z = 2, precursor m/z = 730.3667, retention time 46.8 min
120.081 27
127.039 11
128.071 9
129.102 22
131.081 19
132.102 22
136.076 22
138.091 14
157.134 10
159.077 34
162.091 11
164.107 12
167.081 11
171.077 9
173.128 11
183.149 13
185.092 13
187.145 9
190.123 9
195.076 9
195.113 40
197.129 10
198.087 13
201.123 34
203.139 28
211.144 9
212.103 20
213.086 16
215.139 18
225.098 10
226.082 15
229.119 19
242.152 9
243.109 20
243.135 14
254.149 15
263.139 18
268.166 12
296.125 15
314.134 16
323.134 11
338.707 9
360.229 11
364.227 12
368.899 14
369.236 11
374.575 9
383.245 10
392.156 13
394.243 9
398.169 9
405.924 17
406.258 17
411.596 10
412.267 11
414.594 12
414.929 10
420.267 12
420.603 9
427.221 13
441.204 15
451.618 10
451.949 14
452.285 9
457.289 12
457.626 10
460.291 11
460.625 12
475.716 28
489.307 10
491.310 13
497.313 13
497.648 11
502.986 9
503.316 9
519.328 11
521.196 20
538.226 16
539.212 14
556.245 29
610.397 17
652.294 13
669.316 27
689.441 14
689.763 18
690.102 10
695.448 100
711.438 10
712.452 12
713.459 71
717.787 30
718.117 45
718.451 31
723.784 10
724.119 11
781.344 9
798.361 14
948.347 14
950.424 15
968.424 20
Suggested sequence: QNPSEIETSIASAL [very likely, 90%]
Elemental formula: C61H102N16O25
Intensity explained: 13%
Bonds covered: 5 of 13
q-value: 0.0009
Observed mass: 1458.719 Da
Peptide ends: one end was not made by the enzyme
Peak assignments: {"203.14": "y2", "669.32": "b6", "132.10": "y1", "968.42": "b9-H2O", "243.11": "b2", "538.23": "b5-H2O", "226.08": "b2-NH3", "539.21": "b5-NH3", "798.36": "b7", "652.29": "b6-NH3", "323.13": "b3-NH3", "225.10": "b2-H2O", "781.34": "b7-NH3"}

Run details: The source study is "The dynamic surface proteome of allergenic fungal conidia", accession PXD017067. The study profiles surface-exposed and secreted proteins of allergenic fungal conidia by trypsin shaving, comparing the Aspergillus fumigatus surface proteome across growth temperatures and germination stages, and extends the comparison to Alternaria alternata, Penicillium rubens and Cladosporium herbarum. Sample details: organism: Alternaria alternata; material: resting conidia. The peptides come from proteins digested with trypsin. Acquisition instrument: Q Exactive.